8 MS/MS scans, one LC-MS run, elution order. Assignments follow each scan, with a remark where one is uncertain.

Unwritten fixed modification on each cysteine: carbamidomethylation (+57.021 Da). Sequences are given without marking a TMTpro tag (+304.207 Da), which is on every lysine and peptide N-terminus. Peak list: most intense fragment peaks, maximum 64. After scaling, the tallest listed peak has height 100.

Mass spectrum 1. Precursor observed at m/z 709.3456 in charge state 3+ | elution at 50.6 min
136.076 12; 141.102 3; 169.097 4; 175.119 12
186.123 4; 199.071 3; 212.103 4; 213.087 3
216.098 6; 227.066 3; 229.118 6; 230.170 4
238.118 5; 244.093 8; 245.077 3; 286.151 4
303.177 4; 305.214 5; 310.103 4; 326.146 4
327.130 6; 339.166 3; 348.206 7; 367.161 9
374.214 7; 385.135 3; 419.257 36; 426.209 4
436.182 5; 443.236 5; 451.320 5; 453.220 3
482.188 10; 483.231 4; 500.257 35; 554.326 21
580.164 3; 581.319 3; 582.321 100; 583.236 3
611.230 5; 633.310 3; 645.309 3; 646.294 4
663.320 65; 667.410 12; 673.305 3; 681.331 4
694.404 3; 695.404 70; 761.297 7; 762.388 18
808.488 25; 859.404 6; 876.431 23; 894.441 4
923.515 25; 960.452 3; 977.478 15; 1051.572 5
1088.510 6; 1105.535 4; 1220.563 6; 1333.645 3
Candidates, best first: {"NYILDQTNVYGS[Phospho]AQR": "near certain"}
Intensity explained: 77% | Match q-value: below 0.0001 | Protein: Heterogeneous nuclear ribonucleoprotein U-like protein 1 (HNRNPUL1, Q9BUJ2)
Annotation: 136.076 [imm(Y)] | 175.119 [y1] | 216.098 [internal-TN] | 229.118 [internal-LD] | 244.093 [internal-DQ] | 286.151 [y2-NH3] | 303.177 [y2] | 305.214 [cleaved tag] | 374.214 [y3] | 419.257 [b1] | 443.236 [y4-H3PO4] | 500.257 [y5-H3PO4] | 554.326 [a2] | 582.321 [b2] | 663.320 [y6-H3PO4] | 667.410 [a3] | 695.404 [b3] | 761.297 [y6] | 762.388 [y7-H3PO4] | 808.488 [b4] | 876.431 [y8-H3PO4] | 923.515 [b5] | 977.478 [y9-H3PO4] | 1051.572 [b6] | 1105.535 [y10-H3PO4] | 1220.563 [y11-H3PO4] | 1333.645 [y12-H3PO4]

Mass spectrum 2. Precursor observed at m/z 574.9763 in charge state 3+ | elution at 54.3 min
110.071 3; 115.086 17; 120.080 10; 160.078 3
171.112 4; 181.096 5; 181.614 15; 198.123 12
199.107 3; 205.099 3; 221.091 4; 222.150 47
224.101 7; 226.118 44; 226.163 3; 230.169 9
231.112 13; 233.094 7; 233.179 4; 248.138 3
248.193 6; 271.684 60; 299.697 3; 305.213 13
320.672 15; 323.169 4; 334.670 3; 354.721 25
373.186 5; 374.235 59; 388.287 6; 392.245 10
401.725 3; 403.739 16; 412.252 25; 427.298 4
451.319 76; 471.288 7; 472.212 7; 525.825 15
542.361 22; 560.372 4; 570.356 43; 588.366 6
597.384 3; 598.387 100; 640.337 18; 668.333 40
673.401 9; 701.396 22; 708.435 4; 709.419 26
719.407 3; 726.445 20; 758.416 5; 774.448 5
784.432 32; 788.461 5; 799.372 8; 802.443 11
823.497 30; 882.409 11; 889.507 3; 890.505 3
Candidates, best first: {"S[Phospho]PVMTPQFK": "near certain"}
Intensity explained: 57% | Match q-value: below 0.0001 | Protein: LIM and calponin homology domains-containing protein 1 (LIMCH1, Q9UPQ0)
Annotation: 120.080 [imm(F)] | 171.112 [internal-TP-CO] | 181.096 [internal-TP-H2O] | 198.123 [internal-PQ-CO] | 199.107 [internal-TP] | 205.099 [internal-MT-CO] | 226.118 [internal-PQ] | 226.163 [y1++] | 233.094 [internal-MT] | 299.697 [y2++] | 305.213 [cleaved tag] | 373.186 [internal-PQF] | 403.739 [y4-NH3++] | 412.252 [y4++] | 451.319 [y1] | 471.288 [b2-H3PO4] | 472.212 [b1] | 570.356 [b3-H3PO4] | 598.387 [y2] | 640.337 [a3] | 668.333 [b3] | 701.396 [b4-H3PO4] | 708.435 [y3-H2O] | 709.419 [y3-NH3] | 726.445 [y3] | 799.372 [b4] | 802.443 [b5-H3PO4] | 823.497 [y4] | 882.409 [b5-H2O]

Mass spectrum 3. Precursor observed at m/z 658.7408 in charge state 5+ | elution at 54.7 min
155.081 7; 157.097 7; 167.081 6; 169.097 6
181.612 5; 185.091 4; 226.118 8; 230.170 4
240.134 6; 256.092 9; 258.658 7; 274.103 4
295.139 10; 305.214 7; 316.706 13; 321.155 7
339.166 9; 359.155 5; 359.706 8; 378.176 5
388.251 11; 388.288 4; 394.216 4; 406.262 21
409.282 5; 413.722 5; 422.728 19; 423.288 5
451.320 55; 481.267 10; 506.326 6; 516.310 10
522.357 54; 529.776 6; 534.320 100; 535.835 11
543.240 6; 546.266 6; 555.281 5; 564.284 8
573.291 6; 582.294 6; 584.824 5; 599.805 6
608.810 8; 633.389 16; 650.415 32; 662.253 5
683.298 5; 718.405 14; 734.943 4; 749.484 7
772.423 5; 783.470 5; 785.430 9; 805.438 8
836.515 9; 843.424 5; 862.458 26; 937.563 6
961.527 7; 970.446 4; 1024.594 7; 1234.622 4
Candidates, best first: {"TQPSSGVDSAVGTLPATS[Phospho]PQSTSVQAK": "likely", "TQPSSGVDS[Phospho]AVGTLPATSPQSTSVQAK": "long shot", "TQPSSGVDSAVGTLPAT[Phospho]SPQSTSVQAK": "long shot"}
These differ only in where the modification sits.
Protein: Treacle protein (TCOF1, Q13428)
Annotation under the best match: 157.097 [internal-GV] | 167.081 [internal-PS-H2O] | 169.097 [internal-PA] | 185.091 [internal-PS] | 226.118 [internal-QP] | 256.092 [internal-DSA-H2O] | 274.103 [internal-DSA] | 305.214 [cleaved tag] | 359.155 [internal-SGVD] | 406.262 [b1] | 451.320 [y1] | 506.326 [a2] | 516.310 [b2-H2O] | 522.357 [y2] | 534.320 [b2] | 543.240 [internal-PSSGVD] | 633.389 [y3-NH3] | 650.415 [y3] | 662.253 [internal-PATS[Phospho]PQ] | 718.405 [b4] | 749.484 [y4] | 805.438 [b5] | 836.515 [y5] | 843.424 [y13++] | 862.458 [b6] | 937.563 [y6] | 961.527 [b7] | 1024.594 [y7] | 1234.622 [b10]

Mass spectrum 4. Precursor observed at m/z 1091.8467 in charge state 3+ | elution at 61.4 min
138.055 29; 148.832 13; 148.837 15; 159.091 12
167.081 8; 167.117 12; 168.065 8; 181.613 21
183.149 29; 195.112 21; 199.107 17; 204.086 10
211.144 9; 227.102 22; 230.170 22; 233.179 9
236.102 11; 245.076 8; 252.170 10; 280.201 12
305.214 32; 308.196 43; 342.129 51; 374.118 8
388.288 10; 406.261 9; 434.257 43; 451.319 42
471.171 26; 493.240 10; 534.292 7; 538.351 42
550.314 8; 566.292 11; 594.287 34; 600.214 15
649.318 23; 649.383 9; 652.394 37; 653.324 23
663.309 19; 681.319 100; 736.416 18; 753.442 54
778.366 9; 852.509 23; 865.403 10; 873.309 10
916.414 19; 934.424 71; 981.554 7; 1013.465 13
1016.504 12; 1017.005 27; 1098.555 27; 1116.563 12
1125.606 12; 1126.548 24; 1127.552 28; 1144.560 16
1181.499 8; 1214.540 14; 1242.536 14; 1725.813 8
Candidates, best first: {"ECSPSS[Phospho]PLPPLPEDEEGSEVTNSK": "near certain"}
Intensity explained: 73% | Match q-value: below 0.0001 | Protein: Protein lin-37 homolog (LIN37, Q96GY3)
Annotation: 167.117 [internal-PP-CO] | 183.149 [internal-PL-CO] | 195.112 [internal-PP] | 199.107 [internal-PE-CO] | 211.144 [internal-PL] | 227.102 [internal-PE] | 245.076 [internal-ED] | 305.214 [cleaved tag] | 308.196 [internal-PLP] | 342.129 [internal-PED] | 374.118 [internal-EDE] | 406.261 [a1] | 434.257 [b1] | 451.319 [y1] | 471.171 [internal-PEDE] | 534.292 [internal-PPLPE] | 538.351 [y2] | 566.292 [a2] | 594.287 [b2] | 600.214 [internal-PEDEE] | 649.318 [internal-PPLPED] | 652.394 [y3] | 653.324 [a3] | 663.309 [b3-H2O] | 681.319 [b3] | 736.416 [y4-NH3] | 753.442 [y4] | 778.366 [b4] | 852.509 [y5] | 865.403 [b5] | 934.424 [b6-H3PO4] | 981.554 [y6] | 1016.504 [y16++] | 1017.005 [y16++ isotope] | 1125.606 [y8] | 1144.560 [b8-H3PO4] | 1214.540 [a8] | 1242.536 [b8]

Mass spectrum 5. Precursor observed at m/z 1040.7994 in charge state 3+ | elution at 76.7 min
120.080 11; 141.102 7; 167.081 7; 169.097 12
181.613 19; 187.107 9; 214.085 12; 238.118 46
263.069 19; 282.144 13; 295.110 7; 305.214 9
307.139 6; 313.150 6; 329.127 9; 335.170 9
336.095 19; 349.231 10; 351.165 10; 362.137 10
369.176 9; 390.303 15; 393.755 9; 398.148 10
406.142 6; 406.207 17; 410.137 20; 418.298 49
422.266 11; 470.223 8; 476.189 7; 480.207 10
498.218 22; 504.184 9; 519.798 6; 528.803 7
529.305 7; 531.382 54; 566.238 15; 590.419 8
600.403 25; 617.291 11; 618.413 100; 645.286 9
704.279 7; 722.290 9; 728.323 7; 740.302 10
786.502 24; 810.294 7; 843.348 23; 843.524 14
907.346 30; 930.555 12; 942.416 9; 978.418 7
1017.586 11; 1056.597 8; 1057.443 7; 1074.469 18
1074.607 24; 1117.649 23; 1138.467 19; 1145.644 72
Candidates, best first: {"LLSPAGSSGAPAS[Phospho]PACSSPPSSEFM[Oxidation]DVN": "toss-up", "LLSPAGSSGAPASPACSS[Phospho]PPSSEFM[Oxidation]DVN": "long shot", "LLSPAGSSGAPASPACS[Phospho]SPPSSEFM[Oxidation]DVN": "long shot"}
These differ only in where the modification sits.
Protein: Ubiquitin carboxyl-terminal hydrolase 11 (USP11, P51784)
Annotation under the best match: 120.080 [imm(F)] | 141.102 [internal-PA-CO] | 169.097 [internal-PA] | 263.069 [internal-M[Oxidation]D] | 282.144 [internal-SPP] | 295.110 [internal-FM[Oxidation]] | 305.214 [cleaved tag] | 313.150 [internal-SPAG] | 329.127 [internal-PAC] | 336.095 [internal-PAS[Phospho]] | 362.137 [internal-M[Oxidation]DV] | 369.176 [internal-SSPP] | 390.303 [a1] | 410.137 [internal-FM[Oxidation]D] | 418.298 [b1] | 498.218 [internal-PPSSE] | 504.184 [internal-PAS[Phospho]PA] | 531.382 [b2] | 590.419 [a3] | 600.403 [b3-H2O] | 618.413 [b3] | 645.286 [internal-PPSSEF] | 786.502 [b5] | 843.524 [b6] | 930.555 [b7] | 1017.586 [b8] | 1056.597 [b9-H2O] | 1074.469 [y10-CH4SO] | 1074.607 [b9] | 1117.649 [a10] | 1138.467 [y10] | 1145.644 [b10]

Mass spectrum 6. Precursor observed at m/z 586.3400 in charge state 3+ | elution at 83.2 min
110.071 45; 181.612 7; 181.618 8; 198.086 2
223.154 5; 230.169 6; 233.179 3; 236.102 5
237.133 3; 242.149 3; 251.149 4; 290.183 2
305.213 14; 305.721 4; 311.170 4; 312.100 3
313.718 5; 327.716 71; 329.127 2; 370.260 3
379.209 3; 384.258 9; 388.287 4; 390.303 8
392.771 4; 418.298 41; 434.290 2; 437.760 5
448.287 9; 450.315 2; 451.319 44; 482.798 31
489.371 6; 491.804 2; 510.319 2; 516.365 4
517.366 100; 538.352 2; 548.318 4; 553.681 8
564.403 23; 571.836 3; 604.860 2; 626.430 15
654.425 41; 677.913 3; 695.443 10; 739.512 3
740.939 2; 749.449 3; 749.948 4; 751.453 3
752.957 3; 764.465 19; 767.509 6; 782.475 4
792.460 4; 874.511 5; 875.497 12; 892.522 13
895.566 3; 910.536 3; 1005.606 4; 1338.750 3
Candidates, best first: {"LVHIQS[Phospho]MLK": "near certain"}
Intensity explained: 81% | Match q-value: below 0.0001 | Protein: DENN domain-containing protein 2B (DENND2B, P78524)
Annotation: 110.071 [imm(H)] | 223.154 [internal-HI-CO] | 237.133 [internal-VH] | 242.149 [internal-IQ] | 251.149 [internal-HI] | 305.213 [cleaved tag] | 327.716 [b3++] | 379.209 [internal-HIQ] | 384.258 [b4++] | 390.303 [a1] | 418.298 [b1] | 434.290 [y1-NH3] | 448.287 [b5++] | 451.319 [y1] | 482.798 [b6-H3PO4++] | 489.371 [a2] | 517.366 [b2] | 548.318 [b7-H3PO4++] | 553.681 [p-H3PO4+++] | 564.403 [y2] | 571.836 [y7-H3PO4++] | 604.860 [b8-H3PO4++] | 626.430 [a3] | 654.425 [b3] | 695.443 [y3] | 739.512 [a4] | 764.465 [y4-H3PO4] | 767.509 [b4] | 892.522 [y5-H3PO4] | 895.566 [b5] | 1005.606 [y6-H3PO4]

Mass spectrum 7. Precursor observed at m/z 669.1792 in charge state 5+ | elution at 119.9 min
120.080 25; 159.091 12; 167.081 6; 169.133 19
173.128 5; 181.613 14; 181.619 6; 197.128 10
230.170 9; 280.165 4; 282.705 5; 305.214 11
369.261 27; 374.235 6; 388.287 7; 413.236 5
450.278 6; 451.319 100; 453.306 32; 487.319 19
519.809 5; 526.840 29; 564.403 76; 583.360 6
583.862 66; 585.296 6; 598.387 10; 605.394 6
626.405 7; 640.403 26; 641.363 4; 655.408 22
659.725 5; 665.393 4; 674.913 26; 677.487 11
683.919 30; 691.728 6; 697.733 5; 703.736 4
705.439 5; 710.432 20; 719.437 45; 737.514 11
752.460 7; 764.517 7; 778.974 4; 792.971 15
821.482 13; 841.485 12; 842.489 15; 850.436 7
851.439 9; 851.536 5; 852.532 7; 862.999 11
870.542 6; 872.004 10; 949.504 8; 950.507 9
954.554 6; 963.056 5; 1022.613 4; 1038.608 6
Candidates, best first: {"KPAFNLSAFGTLS[Phospho]PSLGNSSILK": "very likely", "KPAFNLSAFGT[Phospho]LSPSLGNSSILK": "long shot", "KPAFNLSAFGTLSPS[Phospho]LGNSSILK": "long shot"}
These differ only in where the modification sits.
Intensity explained: 65% | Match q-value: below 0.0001 | Protein: Nuclear pore complex protein Nup153 (NUP153, P49790)
Annotation under the best match: 120.080 [imm(F)] | 282.705 [y2++] | 305.214 [cleaved tag] | 369.261 [b1++] | 451.319 [y1] | 453.306 [b3++] | 526.840 [b4++] | 564.403 [y2] | 583.862 [b5++] | 640.403 [b6++] | 674.913 [b7-H2O++] | 677.487 [y3] | 683.919 [b7++] | 710.432 [b8-H2O++] | 719.437 [b8++] | 737.514 [b1] | 764.517 [y4] | 792.971 [b9++] | 821.482 [b10++] | 862.999 [b11-H2O++] | 872.004 [b11++] | 963.056 [b13-H3PO4++] | 1022.613 [y7]

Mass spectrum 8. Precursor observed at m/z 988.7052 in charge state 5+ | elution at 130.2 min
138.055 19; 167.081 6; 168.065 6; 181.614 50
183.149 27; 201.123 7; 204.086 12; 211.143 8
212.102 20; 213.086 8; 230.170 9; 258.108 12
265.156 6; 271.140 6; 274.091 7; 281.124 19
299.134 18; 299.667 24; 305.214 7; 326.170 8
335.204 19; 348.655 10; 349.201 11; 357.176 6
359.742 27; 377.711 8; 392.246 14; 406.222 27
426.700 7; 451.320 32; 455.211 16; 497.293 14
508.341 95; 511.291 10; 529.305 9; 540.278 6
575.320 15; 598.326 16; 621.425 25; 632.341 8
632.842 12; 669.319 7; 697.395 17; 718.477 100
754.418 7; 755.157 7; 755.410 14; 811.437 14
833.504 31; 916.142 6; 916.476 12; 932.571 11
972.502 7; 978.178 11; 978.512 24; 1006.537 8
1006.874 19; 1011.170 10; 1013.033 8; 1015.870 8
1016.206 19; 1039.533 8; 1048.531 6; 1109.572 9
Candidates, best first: {"SHS[Phospho]VGGPLQNIDFTQRPFHGIS[Phospho]TVSLPNSLQEVVDPLGK": "long shot", "SHS[Phospho]VGGPLQNIDFTQRPFHGISTVS[Phospho]LPNSLQEVVDPLGK": "long shot", "SHS[Phospho]VGGPLQNIDFTQRPFHGISTVSLPNS[Phospho]LQEVVDPLGK": "long shot", "SHS[Phospho]VGGPLQNIDFTQRPFHGIST[Phospho]VSLPNSLQEVVDPLGK": "long shot"}
These differ only in where the modification sits.
Annotation under the best match: 183.149 [internal-PL-CO] | 201.123 [internal-TV] | 211.143 [internal-PL] | 212.102 [internal-PN] | 213.086 [internal-DP] | 258.108 [internal-QE] | 265.156 [b2++] | 281.124 [internal-PNS-H2O] | 299.134 [internal-PNS] | 299.667 [b3-H3PO4++] | 305.214 [cleaved tag] | 326.170 [internal-DPL] | 348.655 [b3++] | 349.201 [b4-H3PO4++] | 357.176 [internal-QEV] | 359.742 [y4++] | 377.711 [b5-H3PO4++] | 392.246 [b1] | 406.222 [b6-H3PO4++] | 426.700 [b5++] | 451.320 [y1] | 455.211 [b6++] | 508.341 [y2] | 511.291 [b2-H2O] | 529.305 [b2] | 540.278 [internal-PNSLQ] | 575.320 [b9-H3PO4++] | 598.326 [b3-H3PO4] | 621.425 [y3] | 632.341 [b10-H3PO4++] | 632.842 [b10-H3PO4++ isotope] | 669.319 [internal-PNSLQE] | 697.395 [b4-H3PO4] | 718.477 [y4] | 754.418 [b5-H3PO4] | 811.437 [b6-H3PO4] | 833.504 [y5] | 932.571 [y6]

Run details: The sample was taken from Homo sapiens. Recorded for this sample: strain: RPE1; material: cells; tmt mix: wild type and Cdh1 mutant, barasertib and untreated. enzyme=trypsin. Spectra were recorded on Orbitrap Eclipse using HCD fragmentation.